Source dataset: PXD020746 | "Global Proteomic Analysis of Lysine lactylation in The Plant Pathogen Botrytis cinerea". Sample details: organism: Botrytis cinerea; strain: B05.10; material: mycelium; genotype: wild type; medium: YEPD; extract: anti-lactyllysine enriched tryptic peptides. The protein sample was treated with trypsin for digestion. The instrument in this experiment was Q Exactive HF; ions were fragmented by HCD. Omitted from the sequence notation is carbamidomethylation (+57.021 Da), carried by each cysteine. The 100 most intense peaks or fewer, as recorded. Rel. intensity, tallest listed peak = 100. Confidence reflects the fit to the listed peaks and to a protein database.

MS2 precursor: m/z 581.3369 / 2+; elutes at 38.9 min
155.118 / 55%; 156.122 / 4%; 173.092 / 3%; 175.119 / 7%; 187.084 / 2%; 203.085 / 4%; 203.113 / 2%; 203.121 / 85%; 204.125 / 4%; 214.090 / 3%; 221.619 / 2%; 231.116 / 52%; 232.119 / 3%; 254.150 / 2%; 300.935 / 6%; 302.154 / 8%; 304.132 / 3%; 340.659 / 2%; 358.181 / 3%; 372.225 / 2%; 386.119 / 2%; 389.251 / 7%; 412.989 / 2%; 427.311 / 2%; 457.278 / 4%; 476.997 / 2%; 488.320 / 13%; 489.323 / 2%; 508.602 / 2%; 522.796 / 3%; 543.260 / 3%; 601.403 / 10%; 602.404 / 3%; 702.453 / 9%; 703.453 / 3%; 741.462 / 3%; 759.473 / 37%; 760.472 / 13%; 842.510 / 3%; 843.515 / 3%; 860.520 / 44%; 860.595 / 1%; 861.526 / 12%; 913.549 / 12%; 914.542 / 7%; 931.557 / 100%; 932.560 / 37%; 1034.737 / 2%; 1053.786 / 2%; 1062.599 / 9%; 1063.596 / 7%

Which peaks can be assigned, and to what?
175.119 y1, 389.251 y3, 488.320 y4, 601.403 y5, 702.453 y6, 759.473 y7, 860.520 y8, 931.557 y9, 1062.599 y10, 231.116 b2, 302.154 b3, 372.225 y3-NH3, 741.462 y7-H2O, 842.510 y8-H2O, 913.549 y9-H2O, 457.278 y9-H2O^2, 522.796 y10-H2O^2, 543.260 b6-H2O, 203.121 a2, 173.092 int AT, 203.085 int MA, 304.132 int MAT, 204.125 a2 iso1, 232.119 b2 iso1, 489.323 y4 iso1, 602.404 y5 iso1, 703.453 y6 iso1, 760.472 y7 iso1, 843.515 y8-H2O iso1, 861.526 y8 iso1, 932.560 y9 iso1, 1063.596 y10 iso1

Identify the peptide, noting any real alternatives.
VMATGTIVTLR
Chance of being right: 99%
Alternative assignments: -

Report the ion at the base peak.
Ion y9 is the peak at m/z 931.557: the last 9 residues (ATGTIVTLR), charge 1+.

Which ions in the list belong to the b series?
b2 and b3.

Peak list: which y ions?
y1, y3, y4, y5, y6, y7, y8, y9 and y10.